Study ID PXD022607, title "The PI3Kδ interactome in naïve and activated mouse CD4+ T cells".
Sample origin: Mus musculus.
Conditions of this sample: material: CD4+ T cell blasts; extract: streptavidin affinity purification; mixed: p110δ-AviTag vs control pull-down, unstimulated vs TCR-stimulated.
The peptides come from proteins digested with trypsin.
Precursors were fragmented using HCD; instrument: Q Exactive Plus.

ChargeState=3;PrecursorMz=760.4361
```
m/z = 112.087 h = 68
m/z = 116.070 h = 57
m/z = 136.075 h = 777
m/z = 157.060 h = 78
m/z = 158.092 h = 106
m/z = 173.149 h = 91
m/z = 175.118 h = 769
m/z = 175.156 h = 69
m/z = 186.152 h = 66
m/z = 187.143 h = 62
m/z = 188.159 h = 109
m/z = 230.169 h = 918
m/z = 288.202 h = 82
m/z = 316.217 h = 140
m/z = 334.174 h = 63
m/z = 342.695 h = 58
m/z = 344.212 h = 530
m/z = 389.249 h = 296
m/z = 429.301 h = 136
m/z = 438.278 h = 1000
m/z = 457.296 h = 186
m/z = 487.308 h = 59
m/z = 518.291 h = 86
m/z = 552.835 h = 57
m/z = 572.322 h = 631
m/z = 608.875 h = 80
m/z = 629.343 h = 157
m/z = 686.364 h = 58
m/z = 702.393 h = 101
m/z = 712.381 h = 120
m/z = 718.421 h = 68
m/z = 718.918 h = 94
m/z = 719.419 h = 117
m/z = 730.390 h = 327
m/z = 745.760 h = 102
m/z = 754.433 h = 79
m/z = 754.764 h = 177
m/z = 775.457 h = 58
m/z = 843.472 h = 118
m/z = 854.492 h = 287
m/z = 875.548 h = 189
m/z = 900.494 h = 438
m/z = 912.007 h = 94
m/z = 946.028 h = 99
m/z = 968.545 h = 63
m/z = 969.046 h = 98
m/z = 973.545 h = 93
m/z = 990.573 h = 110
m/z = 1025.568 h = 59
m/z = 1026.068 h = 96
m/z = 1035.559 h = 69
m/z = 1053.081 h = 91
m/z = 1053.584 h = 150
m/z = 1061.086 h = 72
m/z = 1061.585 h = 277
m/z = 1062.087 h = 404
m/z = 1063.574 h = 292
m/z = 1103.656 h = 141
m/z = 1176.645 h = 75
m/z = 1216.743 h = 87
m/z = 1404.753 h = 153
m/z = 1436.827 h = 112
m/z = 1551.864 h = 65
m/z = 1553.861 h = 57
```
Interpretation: (tmt)-NLDGTLGYLLDK(tmt)ETLR (99%)
Calculated mass: 2278.2938 Da
Precursor error: -3.2 ppm
Matched intensity: 79%
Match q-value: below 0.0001
Protein: Protein zer-1 homolog (Zer1, Q80ZJ6)
Species: Mus musculus
Measured neutral mass: 2278.286 Da
Peaks accounted for: 112.087 -> imm. R-NH3, 136.075 -> imm. Y, 158.092 -> y1-NH3, 175.118 -> y1, 230.169 -> tag ion, 288.202 -> y2, 316.217 -> a1, 334.174 -> internal LGY, 344.212 -> b1, 389.249 -> y3, 429.301 -> a2, 438.278 -> y5(2+), 457.296 -> b2, 487.308 -> internal K(tmt)E, 518.291 -> y4, 572.322 -> b3, 608.875 -> y8(2+), 629.343 -> b4, 702.393 -> a5, 712.381 -> b5-H2O, 718.918 -> y10(2+), 719.419 -> y10(2+) isotope, 730.390 -> b5, 754.433 -> parent-H2O(3+), 754.764 -> parent-NH3(3+), 775.457 -> y11(2+), 843.472 -> b6, 854.492 -> y13(2+), 875.548 -> y5, 900.494 -> b7, 912.007 -> y14(2+), 946.028 -> b13(2+), 968.545 -> y15(2+), 969.046 -> y15(2+) isotope, 973.545 -> y6-NH3, 990.573 -> y6, 1103.656 -> y7, 1176.645 -> b9, 1216.743 -> y8, 1404.753 -> b11, 1436.827 -> y10